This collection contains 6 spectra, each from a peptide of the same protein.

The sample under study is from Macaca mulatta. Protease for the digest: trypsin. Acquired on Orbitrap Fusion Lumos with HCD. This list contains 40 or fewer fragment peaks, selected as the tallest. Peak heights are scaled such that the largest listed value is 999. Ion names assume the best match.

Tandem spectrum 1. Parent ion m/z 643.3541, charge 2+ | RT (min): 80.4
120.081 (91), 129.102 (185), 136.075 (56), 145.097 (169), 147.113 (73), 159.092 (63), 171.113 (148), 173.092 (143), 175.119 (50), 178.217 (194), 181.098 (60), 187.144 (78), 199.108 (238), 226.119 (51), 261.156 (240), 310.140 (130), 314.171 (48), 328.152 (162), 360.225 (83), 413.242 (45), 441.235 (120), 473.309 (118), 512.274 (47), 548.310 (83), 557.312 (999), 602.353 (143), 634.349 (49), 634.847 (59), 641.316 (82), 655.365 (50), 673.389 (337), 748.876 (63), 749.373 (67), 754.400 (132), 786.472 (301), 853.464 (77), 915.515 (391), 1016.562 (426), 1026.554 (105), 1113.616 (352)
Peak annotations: y1 +K (147.113), y2 +N (261.156), y3 +V (360.225), y4 +L (473.309), y5 +E (602.353), y6 +A (673.389), y7 +L (786.472), y8 +E (915.515), y9 +T (1016.562), y10 +P (1113.616), y10++ (557.312), b2 +AT (173.092), y1-H2O (129.102), y10-H2O++ (548.310), a2 (145.097), precursor-H2O++ (634.349), precursor-NH3++ (634.847), internal TP-CO (171.113), internal TP-H2O (181.098), internal TP (199.108), internal PTE-H2O (310.140), internal ELA (314.171), internal PTE (328.152), internal AELV (413.242), internal PTEL (441.235), internal PTELA (512.274), internal PTELAE (641.316)
Putative IDs:
1. ATPTELAELVNK, 99%

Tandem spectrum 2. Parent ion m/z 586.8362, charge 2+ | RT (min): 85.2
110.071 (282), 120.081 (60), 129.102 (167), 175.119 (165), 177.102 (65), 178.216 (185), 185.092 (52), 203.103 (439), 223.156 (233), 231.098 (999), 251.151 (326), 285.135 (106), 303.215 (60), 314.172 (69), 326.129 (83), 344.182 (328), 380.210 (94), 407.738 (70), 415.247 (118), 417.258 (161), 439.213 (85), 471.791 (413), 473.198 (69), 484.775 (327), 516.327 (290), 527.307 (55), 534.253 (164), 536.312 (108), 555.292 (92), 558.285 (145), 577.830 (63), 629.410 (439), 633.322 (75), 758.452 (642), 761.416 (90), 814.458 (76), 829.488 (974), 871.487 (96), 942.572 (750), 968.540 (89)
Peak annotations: y1 +R (175.119), y2 +K (303.215), y3 +N (417.258), y4 +V (516.327), y5 +L (629.410), y6 +E (758.452), y7 +A (829.488), y7++ (415.247), y8 +L (942.572), y8++ (471.791), y9++ +E (536.312), b2 +TE (231.098), b3 +L (344.182), y9-H2O++ (527.307), a2 (203.103), precursor-H2O++ (577.830), internal ELA (314.172)
Putative IDs:
1. TELAELVNKR, 99%

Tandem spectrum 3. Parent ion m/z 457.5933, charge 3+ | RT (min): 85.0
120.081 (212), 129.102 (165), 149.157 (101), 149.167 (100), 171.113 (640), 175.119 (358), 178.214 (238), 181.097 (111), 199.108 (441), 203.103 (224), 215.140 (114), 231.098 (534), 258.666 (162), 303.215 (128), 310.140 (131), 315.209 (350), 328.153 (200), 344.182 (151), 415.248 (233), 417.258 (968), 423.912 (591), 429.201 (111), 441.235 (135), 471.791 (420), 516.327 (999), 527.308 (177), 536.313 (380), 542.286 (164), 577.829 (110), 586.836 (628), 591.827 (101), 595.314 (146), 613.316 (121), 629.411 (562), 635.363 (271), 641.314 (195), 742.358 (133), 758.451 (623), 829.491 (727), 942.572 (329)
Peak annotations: y1 +R (175.119), y2 +K (303.215), y3 +N (417.258), y4 +V (516.327), y4++ (258.666), y5 +L (629.411), y5++ (315.209), y6 +E (758.451), y7 +A (829.491), y7++ (415.248), y8 +L (942.572), y8++ (471.791), y9++ +E (536.313), y10++ +T (586.836), y11++ +P (635.363), y11+++ (423.912), b2 +TP (199.108), b4 +TE (429.201), b5 +L (542.286), b6 +A (613.316), b7 +E (742.358), y9-H2O++ (527.308), y10-H2O++ (577.829), b2-H2O (181.097), b6-H2O (595.314), a2 (171.113), internal TE-CO (203.103), internal TE (231.098), internal PTE-H2O (310.140), internal PTE (328.153), internal TEL (344.182), internal PTEL (441.235), internal PTELAE (641.314)
Putative IDs:
1. TPTELAELVNKR, 99%

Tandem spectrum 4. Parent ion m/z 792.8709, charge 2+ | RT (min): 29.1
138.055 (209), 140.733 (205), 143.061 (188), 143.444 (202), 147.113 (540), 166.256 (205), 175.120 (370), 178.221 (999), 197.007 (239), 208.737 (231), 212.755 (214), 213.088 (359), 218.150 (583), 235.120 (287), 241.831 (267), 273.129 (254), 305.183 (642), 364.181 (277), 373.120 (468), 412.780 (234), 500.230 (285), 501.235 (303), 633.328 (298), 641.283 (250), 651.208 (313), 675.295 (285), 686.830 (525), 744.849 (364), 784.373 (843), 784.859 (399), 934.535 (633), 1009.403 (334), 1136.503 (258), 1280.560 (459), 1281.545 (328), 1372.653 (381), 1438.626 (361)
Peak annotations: y1 +K (147.113), y2 +A (218.150), y3 +S (305.183), y9 (934.535), y12 +C(+57.02)YD (1372.653), y12++ (686.830), b2 +PD (213.088), b3 +C(+57.02) (373.120), b5 +YD (651.208), b8 +TRT (1009.403), b11 +SAL (1280.560), b13 +SA (1438.626), b12-H2O++ (675.295)
Putative IDs:
1. PDC(+57.02)YDTRTSALSAK, 99%

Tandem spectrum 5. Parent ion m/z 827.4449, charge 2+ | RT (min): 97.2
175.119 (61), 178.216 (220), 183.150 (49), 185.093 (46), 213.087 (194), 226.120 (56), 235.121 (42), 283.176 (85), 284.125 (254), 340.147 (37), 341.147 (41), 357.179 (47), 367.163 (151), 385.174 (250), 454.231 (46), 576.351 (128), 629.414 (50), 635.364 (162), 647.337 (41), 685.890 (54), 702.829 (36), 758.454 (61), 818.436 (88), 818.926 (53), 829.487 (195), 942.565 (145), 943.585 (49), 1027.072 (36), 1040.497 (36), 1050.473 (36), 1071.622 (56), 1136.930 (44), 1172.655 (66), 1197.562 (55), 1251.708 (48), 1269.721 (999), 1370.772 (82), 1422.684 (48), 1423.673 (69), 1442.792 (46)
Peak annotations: y1 +R (175.119), y5 (629.414), y6 +E (758.454), y7 +A (829.487), y8 +L (942.565), y9 +E (1071.622), y10 +T (1172.655), y11 +P (1269.721), y11++ (635.364), y12 +T (1370.772), y12++ (685.890), b2 +PD (213.087), b3 +A (284.125), b4 +T (385.174), y11-H2O (1251.708), b4-H2O (367.163), a2 (185.093), a4 (357.179), precursor-H2O++ (818.436), precursor-NH3++ (818.926)
Putative IDs:
1. PDATPTELAELVNKR, 99%

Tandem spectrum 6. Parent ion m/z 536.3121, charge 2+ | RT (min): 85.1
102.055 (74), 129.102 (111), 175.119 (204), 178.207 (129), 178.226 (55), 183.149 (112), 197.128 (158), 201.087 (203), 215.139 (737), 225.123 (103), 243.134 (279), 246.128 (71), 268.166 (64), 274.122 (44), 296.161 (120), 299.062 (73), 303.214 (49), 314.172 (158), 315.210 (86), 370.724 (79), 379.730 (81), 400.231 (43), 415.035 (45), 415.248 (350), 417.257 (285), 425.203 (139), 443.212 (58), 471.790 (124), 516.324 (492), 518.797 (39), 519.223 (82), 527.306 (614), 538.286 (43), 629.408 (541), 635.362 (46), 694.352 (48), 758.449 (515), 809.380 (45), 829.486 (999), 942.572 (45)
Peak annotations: y1 +R (175.119), y2 +K (303.214), y3 +N (417.257), y4 +V (516.324), y5 +L (629.408), y5++ (315.210), y6 +E (758.449), y6++ (379.730), y7 +A (829.486), y7++ (415.248), y8 +L (942.572), y8++ (471.790), b2 +EL (243.134), b3 +A (314.172), b4 +E (443.212), y3-NH3 (400.231), y6-H2O++ (370.724), b2-H2O (225.123), b3-H2O (296.161), b4-H2O (425.203), b5-H2O (538.286), a1 (102.055), a2 (215.139), precursor-H2O++ (527.306), internal AE (201.087)
Putative IDs:
1. ELAELVNKR, 99%

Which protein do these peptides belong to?
Vitamin D-binding protein (GC, F6WR51).

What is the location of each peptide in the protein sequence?
PDCYDTRTSALSAK (97-110), PDATPTELAELVNKR (447-461), ATPTELAELVNK (449-460), TPTELAELVNKR (450-461), TELAELVNKR (452-461), ELAELVNKR (453-461).

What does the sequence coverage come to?
29/509 residues (6%).